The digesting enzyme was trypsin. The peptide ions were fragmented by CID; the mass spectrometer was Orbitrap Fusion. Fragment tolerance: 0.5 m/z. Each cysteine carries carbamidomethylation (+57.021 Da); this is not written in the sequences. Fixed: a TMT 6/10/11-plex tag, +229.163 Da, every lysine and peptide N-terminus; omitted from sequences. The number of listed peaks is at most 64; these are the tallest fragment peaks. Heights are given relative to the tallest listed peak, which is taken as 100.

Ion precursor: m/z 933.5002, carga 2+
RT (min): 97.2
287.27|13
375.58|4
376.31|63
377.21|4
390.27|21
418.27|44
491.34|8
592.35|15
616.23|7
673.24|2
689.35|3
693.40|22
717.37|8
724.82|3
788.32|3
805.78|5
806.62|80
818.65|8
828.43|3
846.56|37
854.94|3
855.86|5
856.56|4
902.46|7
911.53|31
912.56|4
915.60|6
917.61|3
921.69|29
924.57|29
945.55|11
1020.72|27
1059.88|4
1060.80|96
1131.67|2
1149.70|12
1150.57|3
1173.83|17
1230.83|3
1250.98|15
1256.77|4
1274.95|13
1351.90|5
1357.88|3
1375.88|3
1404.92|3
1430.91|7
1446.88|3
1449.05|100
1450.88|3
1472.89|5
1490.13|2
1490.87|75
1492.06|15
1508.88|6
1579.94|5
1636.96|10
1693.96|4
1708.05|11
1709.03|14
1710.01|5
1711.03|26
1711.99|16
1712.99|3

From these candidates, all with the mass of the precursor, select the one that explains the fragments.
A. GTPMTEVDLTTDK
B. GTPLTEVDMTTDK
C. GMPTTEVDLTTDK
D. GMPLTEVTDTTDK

Answer: C (GMPTTEVDLTTDK).

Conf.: very strong
Peak assignments: 1449.05 is y11; 1060.80 is b8; 806.62 is y5; 1490.87 is b12; 376.31 is y1; 418.27 is b2; 846.56 is b6; 924.57 is precursor-H2O²⁺; 921.69 is y6; 1020.72 is y7; 693.40 is y4; 390.27 is a2; 1173.83 is b9; 1492.06 is b12 13C; 1250.98 is y9; 592.35 is y3; 1274.95 is b10; 287.27 is b1; 1149.70 is y8; 945.55 is b7; 717.37 is b5; 491.34 is y2; 818.65 is a6; 1430.91 is y11-H2O; 1351.90 is y10; 1472.89 is b12-H2O; 1579.94 is y12; 377.21 is y1 13C; 1256.77 is b10-H2O; 1375.88 is b11; 828.43 is b6-H2O; 1357.88 is b11-H2O; 917.61 is a7; 1150.57 is y8 13C; 1131.67 is y8-H2O